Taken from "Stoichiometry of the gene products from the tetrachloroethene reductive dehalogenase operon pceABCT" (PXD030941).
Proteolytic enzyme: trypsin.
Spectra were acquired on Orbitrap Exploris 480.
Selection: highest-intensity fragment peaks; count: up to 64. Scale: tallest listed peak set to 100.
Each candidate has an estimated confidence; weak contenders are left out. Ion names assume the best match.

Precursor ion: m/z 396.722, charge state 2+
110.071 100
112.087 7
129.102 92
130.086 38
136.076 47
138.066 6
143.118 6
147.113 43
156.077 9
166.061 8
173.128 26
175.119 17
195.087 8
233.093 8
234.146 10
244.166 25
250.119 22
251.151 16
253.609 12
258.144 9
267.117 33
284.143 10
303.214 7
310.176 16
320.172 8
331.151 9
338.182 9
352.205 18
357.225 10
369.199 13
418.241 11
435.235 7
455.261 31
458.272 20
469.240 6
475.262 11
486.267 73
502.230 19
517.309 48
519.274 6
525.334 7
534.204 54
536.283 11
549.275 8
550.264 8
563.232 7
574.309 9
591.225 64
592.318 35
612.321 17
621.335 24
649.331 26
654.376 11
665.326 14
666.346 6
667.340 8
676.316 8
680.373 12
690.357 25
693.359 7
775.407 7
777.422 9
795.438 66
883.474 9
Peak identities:
imm(H) 110.07
y1-H2O 129.10
y1 147.11
y1-NH3 130.09
y5 592.32
y4 455.26
a2 173.13
y2 244.17
b3 338.18
b5 549.28
b3-H2O 320.17
b4 435.24
Peptide: SIHPNPK - 0.98
Elemental formula: C35H57N11O10; Monoisotopic mass: 791.4290 Da; Matched intensity: 32%; Residues the ladder does not order: S1-I2